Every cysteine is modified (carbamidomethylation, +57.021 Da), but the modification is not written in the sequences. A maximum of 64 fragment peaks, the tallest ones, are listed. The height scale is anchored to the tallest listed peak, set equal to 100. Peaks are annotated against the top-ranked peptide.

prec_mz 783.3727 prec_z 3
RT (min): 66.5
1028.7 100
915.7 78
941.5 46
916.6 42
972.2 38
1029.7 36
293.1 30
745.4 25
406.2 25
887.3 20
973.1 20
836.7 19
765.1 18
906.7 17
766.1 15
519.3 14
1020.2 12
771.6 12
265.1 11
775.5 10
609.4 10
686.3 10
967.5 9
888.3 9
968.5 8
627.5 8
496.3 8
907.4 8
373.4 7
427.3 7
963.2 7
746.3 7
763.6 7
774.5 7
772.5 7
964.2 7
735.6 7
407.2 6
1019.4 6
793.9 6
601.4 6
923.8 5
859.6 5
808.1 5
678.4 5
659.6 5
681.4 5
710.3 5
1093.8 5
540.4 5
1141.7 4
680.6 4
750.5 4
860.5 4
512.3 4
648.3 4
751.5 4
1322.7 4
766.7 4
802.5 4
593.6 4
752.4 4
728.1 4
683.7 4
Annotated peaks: 648.3 is y7, 745.4 is y8, 373.4 is y8²⁺, 859.6 is y9, 808.1 is y15²⁺, 836.7 is y16²⁺, 887.3 is y17²⁺, 915.7 is y18²⁺, 972.2 is y19²⁺, 1028.7 is y20²⁺, 293.1 is b2, 406.2 is b3, 519.3 is b4, 802.5 is b14²⁺, 265.1 is a2, 407.2 is b3 13C, 746.3 is y8 13C
Assignment: YELLGTGFTELNENPGAQSASK with a sodium ion in place of a proton (+21.982 Da) (unlocalised) - 40%
Observed mass: 2347.096 Da

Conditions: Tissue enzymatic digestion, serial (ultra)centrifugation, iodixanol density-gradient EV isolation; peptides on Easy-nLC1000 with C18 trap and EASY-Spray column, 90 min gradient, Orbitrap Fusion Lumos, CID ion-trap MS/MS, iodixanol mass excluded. Conditions of this sample: organism: Homo sapiens; material: aortic valve tissue extracellular vesicles. Digestion protease: trypsin. Instrument and fragmentation method: Orbitrap Fusion Lumos, CID. The fragment scans are low resolution (about ±0.5 m/z).